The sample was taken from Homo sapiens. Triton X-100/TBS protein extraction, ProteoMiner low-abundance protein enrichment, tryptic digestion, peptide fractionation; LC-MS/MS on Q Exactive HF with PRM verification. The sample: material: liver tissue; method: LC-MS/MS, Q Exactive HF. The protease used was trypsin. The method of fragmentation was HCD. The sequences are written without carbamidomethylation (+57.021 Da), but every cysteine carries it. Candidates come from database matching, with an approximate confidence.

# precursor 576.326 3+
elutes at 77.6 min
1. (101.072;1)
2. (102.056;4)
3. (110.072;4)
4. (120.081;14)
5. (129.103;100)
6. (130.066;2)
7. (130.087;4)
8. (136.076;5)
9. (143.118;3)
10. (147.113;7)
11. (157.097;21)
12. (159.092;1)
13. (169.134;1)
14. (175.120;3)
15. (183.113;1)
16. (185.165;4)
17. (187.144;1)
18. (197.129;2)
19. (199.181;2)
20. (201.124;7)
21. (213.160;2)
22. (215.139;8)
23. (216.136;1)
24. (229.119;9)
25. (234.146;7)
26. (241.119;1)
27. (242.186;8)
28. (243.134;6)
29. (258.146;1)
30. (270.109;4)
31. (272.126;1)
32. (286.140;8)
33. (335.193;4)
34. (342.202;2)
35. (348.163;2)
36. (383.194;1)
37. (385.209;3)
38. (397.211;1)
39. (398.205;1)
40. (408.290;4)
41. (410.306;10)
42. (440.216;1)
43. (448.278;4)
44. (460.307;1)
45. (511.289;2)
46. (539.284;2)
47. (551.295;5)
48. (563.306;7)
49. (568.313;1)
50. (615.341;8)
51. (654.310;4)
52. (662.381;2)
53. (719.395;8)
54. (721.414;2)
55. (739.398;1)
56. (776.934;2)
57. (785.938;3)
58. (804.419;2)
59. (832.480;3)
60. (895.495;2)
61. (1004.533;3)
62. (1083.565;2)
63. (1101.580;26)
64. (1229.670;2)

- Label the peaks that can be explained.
  y1 at 147.113, y2 at 234.146, y3 at 335.193, y4 at 448.278, y5 at 563.306, y7 at 719.395, y8 at 832.480, y10 at 1004.533, y11 at 1101.580, y11^2+ at 551.295, y12 at 1229.670, y12^2+ at 615.341, y14^2+ at 721.414, y15^2+ at 785.938, b1 at 157.097, b2 at 286.140, b3 at 385.209, b8 at 895.495, y1-NH3 at 130.087, y2-H2O at 216.136, y11-H2O at 1083.565, y15-H2O^2+ at 776.934, a1 at 129.103, a2 at 258.146, int VI-CO at 185.165, int LT-CO at 187.144, int LT-H2O at 197.129, int EV-CO at 201.124, int VI at 213.160, int LT at 215.139, int EV at 229.119, int IK at 242.186, int PGD at 270.109, int GVD at 272.126, int EVI at 342.202, int PGDL at 383.194, int KPGD at 398.205, int PGDLG at 440.216, int PGDLGV at 539.284, imm E at 102.056

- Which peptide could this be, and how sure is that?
  [Carbamyl]-IEVIKPGDLGVDLTSK (near certain)

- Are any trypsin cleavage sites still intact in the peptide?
  None were missed.

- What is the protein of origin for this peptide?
  Electron transfer flavoprotein subunit beta (ETFB, P38117), residues 206 to 221.